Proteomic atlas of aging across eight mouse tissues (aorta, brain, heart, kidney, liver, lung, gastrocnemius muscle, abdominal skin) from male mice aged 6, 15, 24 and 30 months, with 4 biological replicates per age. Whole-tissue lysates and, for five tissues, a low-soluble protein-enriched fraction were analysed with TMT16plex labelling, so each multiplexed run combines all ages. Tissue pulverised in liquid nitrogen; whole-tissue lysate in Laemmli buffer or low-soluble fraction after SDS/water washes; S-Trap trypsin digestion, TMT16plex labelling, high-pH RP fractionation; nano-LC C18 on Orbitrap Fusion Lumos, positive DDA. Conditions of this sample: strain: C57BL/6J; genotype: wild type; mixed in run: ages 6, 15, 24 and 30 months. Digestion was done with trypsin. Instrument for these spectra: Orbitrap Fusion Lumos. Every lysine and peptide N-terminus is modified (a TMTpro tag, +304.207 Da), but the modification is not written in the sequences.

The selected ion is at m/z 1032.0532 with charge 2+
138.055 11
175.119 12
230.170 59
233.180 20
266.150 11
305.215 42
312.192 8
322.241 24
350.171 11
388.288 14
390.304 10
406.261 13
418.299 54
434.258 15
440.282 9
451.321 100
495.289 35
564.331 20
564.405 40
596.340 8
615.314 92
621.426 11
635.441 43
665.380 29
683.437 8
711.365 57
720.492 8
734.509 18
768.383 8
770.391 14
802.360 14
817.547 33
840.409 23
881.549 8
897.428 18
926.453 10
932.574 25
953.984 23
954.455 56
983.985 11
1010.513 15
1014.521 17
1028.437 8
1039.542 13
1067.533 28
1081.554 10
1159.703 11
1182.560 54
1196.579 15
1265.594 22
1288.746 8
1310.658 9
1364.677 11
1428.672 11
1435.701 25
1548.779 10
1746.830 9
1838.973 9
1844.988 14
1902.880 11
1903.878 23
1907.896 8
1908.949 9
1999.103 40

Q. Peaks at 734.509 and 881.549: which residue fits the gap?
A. Subtraction gives 147.040, which matches the residue mass of methionine (M) with oxidation (147.035).

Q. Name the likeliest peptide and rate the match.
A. W[+3.9949]TDENIDM[+15.9949]VALK (confidence 90%)

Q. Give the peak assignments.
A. 451.32 -> y1, 564.41 -> y2, 635.44 -> y3, 734.51 -> y4, 881.55 -> y5, 495.29 -> b1, 596.34 -> b2, 711.37 -> b3, 840.41 -> b4, 954.46 -> b5, 1067.53 -> b6, 1182.56 -> b7, 1428.67 -> b9, 817.55 -> y5-CH4SO, 932.57 -> y6-CH4SO, 1159.70 -> y8-CH4SO, 1288.75 -> y9-CH4SO, 1265.59 -> b8-CH4SO, 1435.70 -> b10-CH4SO, 1548.78 -> b11-CH4SO, 926.45 -> a5, 1039.54 -> a6, 305.22 -> whole tag

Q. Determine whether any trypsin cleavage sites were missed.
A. Missed sites: 0.

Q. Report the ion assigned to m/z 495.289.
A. The peak at m/z 495.289 comes from b1, that is, the first residue (W), charge 1+.

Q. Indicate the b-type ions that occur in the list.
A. b1, b2, b3, b4, b5, b6, b7 and b9.